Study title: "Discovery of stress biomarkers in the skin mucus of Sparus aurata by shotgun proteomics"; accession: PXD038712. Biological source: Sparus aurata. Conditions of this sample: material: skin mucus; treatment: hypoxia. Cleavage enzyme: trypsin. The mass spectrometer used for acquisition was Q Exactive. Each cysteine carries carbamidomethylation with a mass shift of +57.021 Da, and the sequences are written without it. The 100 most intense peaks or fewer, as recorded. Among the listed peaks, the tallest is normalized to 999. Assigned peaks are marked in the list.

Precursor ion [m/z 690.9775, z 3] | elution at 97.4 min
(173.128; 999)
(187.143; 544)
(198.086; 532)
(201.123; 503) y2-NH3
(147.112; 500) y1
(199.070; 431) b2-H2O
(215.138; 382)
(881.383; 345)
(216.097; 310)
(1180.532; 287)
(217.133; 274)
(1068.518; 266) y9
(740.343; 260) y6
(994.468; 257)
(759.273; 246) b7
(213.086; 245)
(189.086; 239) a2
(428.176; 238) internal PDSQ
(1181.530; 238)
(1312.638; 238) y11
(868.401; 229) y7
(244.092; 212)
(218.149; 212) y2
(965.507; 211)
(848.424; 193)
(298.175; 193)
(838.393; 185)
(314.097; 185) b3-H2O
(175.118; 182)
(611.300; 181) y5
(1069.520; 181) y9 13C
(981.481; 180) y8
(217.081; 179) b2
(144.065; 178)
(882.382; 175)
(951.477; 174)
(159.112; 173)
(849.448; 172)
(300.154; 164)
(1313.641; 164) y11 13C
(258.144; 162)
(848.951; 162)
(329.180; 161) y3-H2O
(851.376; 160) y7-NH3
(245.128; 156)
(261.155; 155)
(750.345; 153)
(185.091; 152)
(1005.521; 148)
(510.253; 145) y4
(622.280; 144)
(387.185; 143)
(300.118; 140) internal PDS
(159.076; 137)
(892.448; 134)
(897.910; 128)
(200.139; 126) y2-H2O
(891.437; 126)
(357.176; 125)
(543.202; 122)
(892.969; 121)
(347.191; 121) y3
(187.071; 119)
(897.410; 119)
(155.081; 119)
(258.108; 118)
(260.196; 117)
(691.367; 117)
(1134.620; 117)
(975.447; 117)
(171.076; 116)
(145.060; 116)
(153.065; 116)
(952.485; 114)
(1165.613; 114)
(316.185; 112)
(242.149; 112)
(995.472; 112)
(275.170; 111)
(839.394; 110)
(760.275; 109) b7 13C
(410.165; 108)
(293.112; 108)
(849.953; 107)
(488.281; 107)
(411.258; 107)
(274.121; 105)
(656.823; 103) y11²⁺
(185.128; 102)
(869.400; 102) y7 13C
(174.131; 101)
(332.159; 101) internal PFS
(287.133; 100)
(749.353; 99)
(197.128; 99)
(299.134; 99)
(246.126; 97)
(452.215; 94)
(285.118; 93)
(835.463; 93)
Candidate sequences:
  DTDPDSQPFSLQETYEAK (99%)
Monoisotopic mass: 2069.9066 Da
Cleavages seen: 11 of 17
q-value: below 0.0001
Taxon: Sparus aurata
Looks chimeric with: GSAASPTGAHVADIYLANLNK, charge 3, m/z 690.69; its peaks: 145.06 -> b2, 216.10 -> b3, 261.16 -> y2, 287.13 -> b4, 488.28 -> y4, 835.46 -> y7